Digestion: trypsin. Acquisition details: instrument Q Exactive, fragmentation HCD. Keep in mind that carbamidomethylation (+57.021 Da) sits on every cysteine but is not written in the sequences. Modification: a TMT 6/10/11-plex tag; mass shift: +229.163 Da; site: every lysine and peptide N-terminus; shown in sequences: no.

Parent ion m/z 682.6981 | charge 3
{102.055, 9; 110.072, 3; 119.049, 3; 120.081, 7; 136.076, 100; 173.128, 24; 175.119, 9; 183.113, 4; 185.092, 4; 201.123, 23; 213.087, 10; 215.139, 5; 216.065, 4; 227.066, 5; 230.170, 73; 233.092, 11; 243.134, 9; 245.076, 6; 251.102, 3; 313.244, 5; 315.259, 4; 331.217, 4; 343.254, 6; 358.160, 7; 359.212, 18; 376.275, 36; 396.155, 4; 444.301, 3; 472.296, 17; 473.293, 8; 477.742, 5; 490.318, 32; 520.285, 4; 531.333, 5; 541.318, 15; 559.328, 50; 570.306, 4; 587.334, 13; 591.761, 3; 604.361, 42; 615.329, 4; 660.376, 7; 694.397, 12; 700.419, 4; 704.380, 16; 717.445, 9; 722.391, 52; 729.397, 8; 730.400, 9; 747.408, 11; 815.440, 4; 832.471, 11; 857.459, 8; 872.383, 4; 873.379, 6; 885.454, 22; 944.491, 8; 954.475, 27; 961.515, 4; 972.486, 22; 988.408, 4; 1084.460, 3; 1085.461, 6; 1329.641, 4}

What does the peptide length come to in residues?
Length: 13 residues.

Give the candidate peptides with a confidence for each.
ELSYYSLEDLNNK (very strong, 99%)

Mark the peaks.
102.055 -> immonium E | 136.076 -> immonium Y | 173.128 -> internal-LS-CO | 183.113 -> internal-LS-H2O | 201.123 -> internal-LS | 215.139 -> internal-LE-CO | 227.066 -> internal-ED-H2O | 230.170 -> whole tag | 233.092 -> internal-SY-H2O | 243.134 -> internal-LE | 245.076 -> internal-ED | 251.102 -> internal-SY | 331.217 -> a(1) | 358.160 -> internal-LED | 359.212 -> b(1) | 376.275 -> y(1) | 444.301 -> a(2) | 472.296 -> b(2) | 473.293 -> y(2)-NH3 | 490.318 -> y(2) | 531.333 -> a(3) | 541.318 -> b(3)-H2O | 559.328 -> b(3) | 587.334 -> y(3)-NH3 | 604.361 -> y(3) | 694.397 -> a(4) | 700.419 -> y(4)-NH3 | 704.380 -> b(4)-H2O | 717.445 -> y(4) | 722.391 -> b(4) | 815.440 -> y(5)-NH3 | 832.471 -> y(5) | 857.459 -> a(5) | 885.454 -> b(5) | 944.491 -> y(6)-NH3 | 954.475 -> b(6)-H2O | 961.515 -> y(6) | 972.486 -> b(6) | 1329.641 -> b(9)

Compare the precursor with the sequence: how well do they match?
m/z calculated: 682.6980. Resulting error: +0.1 ppm.

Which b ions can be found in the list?
b1, b2, b3, b4, b5, b6 and b9.